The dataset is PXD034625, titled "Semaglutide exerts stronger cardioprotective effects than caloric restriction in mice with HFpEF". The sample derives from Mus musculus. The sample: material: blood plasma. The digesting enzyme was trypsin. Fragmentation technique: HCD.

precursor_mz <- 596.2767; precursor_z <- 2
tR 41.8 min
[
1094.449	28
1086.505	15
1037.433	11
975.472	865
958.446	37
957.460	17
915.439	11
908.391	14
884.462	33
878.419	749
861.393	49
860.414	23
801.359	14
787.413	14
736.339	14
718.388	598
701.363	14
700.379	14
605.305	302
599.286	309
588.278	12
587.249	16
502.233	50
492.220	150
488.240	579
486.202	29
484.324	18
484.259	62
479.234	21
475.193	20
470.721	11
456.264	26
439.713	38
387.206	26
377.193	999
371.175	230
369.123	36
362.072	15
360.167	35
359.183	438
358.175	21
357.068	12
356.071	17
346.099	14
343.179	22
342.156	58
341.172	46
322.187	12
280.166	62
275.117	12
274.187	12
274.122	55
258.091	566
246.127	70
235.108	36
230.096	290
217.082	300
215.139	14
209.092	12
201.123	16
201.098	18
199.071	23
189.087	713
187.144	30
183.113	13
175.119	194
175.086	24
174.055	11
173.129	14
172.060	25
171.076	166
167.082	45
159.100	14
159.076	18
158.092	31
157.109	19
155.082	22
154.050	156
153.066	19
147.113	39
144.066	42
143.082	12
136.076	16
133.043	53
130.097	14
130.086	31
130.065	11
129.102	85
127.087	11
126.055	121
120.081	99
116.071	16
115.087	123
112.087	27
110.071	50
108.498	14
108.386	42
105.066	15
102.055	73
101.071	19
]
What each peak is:
imm. E 102.055
imm. R-NH3 112.087
imm. C(cam) 133.043
y1-H2O 157.109
y1-NH3 158.092
y1 175.119
a2 189.087
b2-H2O 199.071
b2 217.082
internal PC[+57.0215]-CO 230.096
internal C[+57.0215]L-CO 246.127
internal PC[+57.0215] 258.091
internal C[+57.0215]L 274.122
y2-H2O 359.183
y2-NH3 360.167
internal PC[+57.0215]L 371.175
y2 377.193
internal C[+57.0215]LL 387.206
y6++ 439.713
y3-NH3 475.193
y7-H2O++ 479.234
internal PC[+57.0215]LL 484.259
y7++ 488.240
y3 492.220
internal C[+57.0215]LLD 502.233
b5 587.249
y4-NH3 588.278
internal PC[+57.0215]LLD 599.286
y4 605.305
y5-H2O 700.379
y5-NH3 701.363
y5 718.388
internal PC[+57.0215]LLDW[+15.9949] 801.359
y6-H2O 860.414
y6-NH3 861.393
y6 878.419
y7-H2O 957.460
y7-NH3 958.446
y7 975.472
y8-H2O 1086.505
Interpretation: SEPC[+57.0215]LLDW[+15.9949]R
Confidence: 0.90
Modified residues: carbamidomethylation on C4 and oxidation on W8; Elemental formula: C51H78N14O17S; Monoisotopic mass: 1190.5390 Da; Precursor error: -0.1 ppm; Explained intensity: 80%; Cleavages seen: 7 of 8; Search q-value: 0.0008; Protein: Leukemia inhibitory factor receptor (Lifr, P42703); Position in protein: 662-670; Neutral mass: 1190.539 Da; Order not fixed by the main ion series: S1-E2